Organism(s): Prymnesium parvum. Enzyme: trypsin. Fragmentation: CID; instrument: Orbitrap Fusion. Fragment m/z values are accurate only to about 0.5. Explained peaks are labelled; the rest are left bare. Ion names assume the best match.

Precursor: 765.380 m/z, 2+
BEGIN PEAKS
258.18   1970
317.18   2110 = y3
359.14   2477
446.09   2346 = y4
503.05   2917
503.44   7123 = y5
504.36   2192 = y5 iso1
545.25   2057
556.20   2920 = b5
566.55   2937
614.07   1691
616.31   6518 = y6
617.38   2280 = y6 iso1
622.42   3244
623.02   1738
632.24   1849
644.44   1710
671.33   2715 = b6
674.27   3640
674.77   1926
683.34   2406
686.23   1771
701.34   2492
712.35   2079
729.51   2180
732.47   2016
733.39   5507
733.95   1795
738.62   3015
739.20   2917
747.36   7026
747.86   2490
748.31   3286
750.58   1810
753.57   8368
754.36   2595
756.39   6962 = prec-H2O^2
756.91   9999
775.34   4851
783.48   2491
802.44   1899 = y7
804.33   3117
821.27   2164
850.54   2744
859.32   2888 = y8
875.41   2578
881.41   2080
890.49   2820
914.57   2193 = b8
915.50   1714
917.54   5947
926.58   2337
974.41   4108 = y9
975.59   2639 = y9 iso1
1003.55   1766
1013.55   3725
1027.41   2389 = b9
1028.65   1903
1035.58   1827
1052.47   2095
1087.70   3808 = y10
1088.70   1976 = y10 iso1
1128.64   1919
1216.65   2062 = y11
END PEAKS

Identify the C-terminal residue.
The residue is arginine (R).

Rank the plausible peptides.
#1 LAEELDGWLGEAAR (prob. 0.99)